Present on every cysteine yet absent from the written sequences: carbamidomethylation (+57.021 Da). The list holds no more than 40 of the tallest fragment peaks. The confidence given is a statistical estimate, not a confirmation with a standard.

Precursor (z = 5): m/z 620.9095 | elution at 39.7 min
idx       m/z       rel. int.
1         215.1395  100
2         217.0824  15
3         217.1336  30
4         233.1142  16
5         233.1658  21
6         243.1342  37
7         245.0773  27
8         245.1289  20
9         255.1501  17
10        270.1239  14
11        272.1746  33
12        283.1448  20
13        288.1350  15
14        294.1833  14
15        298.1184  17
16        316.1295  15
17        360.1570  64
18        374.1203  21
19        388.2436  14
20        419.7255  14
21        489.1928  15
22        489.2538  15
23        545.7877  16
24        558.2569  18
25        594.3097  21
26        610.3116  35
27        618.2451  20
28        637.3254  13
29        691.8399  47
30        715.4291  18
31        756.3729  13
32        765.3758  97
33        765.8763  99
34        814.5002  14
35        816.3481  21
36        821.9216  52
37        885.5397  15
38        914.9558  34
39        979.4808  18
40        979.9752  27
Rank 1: ITPTPFDEEIEWIFYELWHHEGRR
Assignment confidence: 90%
Could also be: none close
PTMs: none
Elemental formula: C146H202N36O40
Share of listed intensity explained: 79%
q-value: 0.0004
Protein match: Putative octaheme cytochrome c (NITMOv2_1281, A0A0K2GA08)
Location: 371-394
Neutral mass: 3099.511 Da
Peak assignments: b2 (215.1395) | DE-CO internal (217.0824) | PF-CO internal (217.1336) | EI internal (243.1342) | DE internal (245.0773) | PF internal (245.1289) | EW-CO internal (288.1350) | b3-H2O (294.1833) | EW-H2O internal (298.1184) | EW internal (316.1295) | PFD internal (360.1570) | DEE internal (374.1203) | y3 (388.2436) | y7^2 (489.2538) | y8^2 (545.7877) | EIEW internal (558.2569) | y9^2 (610.3116) | PFDEE internal (618.2451) | y5-NH3 (637.3254) | y10^2 (691.8399) | y11-H2O^2 (756.3729) | y11^2 (765.3758) | y11^2 iso1 (765.8763) | y12^2 (821.9216) | y13^2 (914.9558) | y14^2 (979.4808) | y14^2 iso1 (979.9752)

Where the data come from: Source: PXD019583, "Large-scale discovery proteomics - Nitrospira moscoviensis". This sample is of Nitrospira moscoviensis origin. Experimental condition: strain: M-1; genome: NZ_CP011801.1; material: cells; medium: NOB mineral salts medium with nitrite; setting: membrane bioreactor, steady state; extract: membrane protein fraction (DDM solubilised). The peptides result from digestion with trypsin. Instrument for these spectra: Q Exactive.